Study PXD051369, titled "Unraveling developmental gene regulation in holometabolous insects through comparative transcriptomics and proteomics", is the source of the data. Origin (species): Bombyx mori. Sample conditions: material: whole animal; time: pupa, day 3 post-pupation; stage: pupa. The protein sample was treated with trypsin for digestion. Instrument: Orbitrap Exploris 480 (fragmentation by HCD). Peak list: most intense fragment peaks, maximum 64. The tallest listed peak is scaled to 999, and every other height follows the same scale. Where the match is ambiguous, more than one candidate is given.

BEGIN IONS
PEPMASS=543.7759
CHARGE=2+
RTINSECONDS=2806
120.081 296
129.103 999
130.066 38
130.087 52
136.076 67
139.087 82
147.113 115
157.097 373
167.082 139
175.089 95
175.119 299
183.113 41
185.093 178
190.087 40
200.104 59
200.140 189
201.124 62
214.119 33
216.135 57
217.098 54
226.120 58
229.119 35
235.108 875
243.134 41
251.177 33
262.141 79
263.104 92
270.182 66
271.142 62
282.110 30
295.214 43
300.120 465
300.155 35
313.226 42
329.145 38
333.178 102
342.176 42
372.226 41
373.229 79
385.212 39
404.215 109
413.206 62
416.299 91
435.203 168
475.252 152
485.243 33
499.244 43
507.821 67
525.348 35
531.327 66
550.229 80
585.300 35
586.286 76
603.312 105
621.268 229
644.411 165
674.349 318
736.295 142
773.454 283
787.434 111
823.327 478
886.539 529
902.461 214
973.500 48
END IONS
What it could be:
1) (+42.01)-AADLAQAAADK (confidence 85%)
Mods: acetylation on the N-terminus; Cleavages seen: 10 of 10; From protein: Putative cuticle protein (BmorCPH3, C0H6F9); Precursor neutral mass: 1085.537 Da
What each peak is:
- 129.103: y1-H2O
- 300.120: b3
- 157.097: a2
- 674.349: y7
- 902.461: y9
- 185.093: b2
- 475.252: y5
- 167.082: b2-H2O
- 147.113: y1
- 787.434: y8
- 404.215: y4
- 603.312: y6
- 333.178: y3
- 262.141: y2
- 586.286: y6-NH3
- 413.206: b4
- 271.142: int. AQA
- 130.087: y1-NH3
- 973.500: y10
- 342.176: int. AQAA
- 385.212: y8-H2O(2+)
- 329.145: int. AAAD
- 300.155: int. ADL
- 585.300: y6-H2O
- 214.119: int. AAA
- 282.110: b3-H2O